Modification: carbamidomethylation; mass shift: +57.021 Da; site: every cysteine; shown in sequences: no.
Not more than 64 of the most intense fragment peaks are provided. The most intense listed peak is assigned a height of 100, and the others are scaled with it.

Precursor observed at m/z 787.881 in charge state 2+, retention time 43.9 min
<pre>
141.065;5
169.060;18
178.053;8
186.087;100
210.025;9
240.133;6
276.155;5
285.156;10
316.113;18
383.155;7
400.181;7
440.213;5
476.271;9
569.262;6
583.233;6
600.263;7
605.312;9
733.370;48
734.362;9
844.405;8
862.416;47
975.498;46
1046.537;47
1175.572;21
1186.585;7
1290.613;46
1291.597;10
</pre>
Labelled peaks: 276.155 -> y2; 476.271 -> y4; 605.312 -> y5; 733.370 -> y7; 862.416 -> y8; 975.498 -> y9; 1046.537 -> y10; 1175.572 -> y11; 1290.613 -> y12; 186.087 -> b2; 285.156 -> b3; 400.181 -> b4; 600.263 -> b6; 844.405 -> y8-H2O; 169.060 -> b2-NH3; 383.155 -> b4-NH3; 583.233 -> b6-NH3; 316.113 -> internal DEA
Possible sequences: {"ANVDEALEGAETVEK": "99%"}
Mods: none
Calculated monoisotopic mass: 1573.7471 Da
Share of listed intensity explained: 88%
Bond coverage: 10 of 14
Observed mass: 1573.747 Da

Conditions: The sample is from Amycolatopsis mediterranei S699. Proteome profiling compares wild type Amycolatopsis mediterranei S699 with the mutant DCO#34, which produces 24-desmethylrifamycin B, at 42 h and 96 h of growth to study how rifamycin and its analog are made. A strain that does not produce the analog serves as negative control. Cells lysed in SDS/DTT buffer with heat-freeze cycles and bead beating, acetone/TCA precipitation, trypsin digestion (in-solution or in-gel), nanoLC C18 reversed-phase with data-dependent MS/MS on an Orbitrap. Conditions of this sample: material: cells. Protease for the digest: trypsin. These spectra were measured on Q Exactive.